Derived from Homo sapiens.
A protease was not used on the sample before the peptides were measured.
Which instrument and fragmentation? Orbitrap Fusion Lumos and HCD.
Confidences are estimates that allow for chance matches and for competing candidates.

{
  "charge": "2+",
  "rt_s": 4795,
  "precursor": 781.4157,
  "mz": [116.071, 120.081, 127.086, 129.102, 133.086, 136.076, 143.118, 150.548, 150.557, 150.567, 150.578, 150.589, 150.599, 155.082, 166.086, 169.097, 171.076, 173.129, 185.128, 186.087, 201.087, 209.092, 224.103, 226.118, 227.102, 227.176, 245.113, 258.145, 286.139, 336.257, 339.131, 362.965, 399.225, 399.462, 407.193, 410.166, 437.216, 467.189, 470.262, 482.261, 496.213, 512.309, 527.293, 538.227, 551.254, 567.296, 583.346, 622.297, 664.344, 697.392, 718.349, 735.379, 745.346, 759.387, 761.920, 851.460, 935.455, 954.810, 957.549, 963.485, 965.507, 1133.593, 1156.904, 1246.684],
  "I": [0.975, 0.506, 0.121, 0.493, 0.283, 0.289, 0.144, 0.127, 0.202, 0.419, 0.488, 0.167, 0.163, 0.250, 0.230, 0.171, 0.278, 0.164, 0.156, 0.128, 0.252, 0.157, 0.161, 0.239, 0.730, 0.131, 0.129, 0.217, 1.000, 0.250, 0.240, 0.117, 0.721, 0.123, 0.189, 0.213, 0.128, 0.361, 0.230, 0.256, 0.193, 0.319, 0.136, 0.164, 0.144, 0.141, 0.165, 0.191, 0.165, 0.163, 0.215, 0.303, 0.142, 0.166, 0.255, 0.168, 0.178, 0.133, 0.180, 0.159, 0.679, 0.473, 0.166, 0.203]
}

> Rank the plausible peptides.
DGILIAGGPGNPALAEP - 0.99

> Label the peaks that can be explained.
116.071 y(1) | 245.113 y(2) | 286.139 b(3) | 399.225 b(4) | 512.309 b(5) | 583.346 b(6) | 697.392 b(8) | 851.460 b(10) | 965.507 b(11) | 1133.593 b(13) | 1246.684 b(14) | 227.102 y(2)-H2O | 482.261 y(5)-H2O | 258.145 a(3) | 186.087 internal-AGG | 437.216 internal-PGNPA

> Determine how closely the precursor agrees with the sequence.
Calculated m/z: 781.4147; error: +1.3 ppm.

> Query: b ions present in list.
b3, b4, b5, b6, b8, b10, b11, b13 and b14.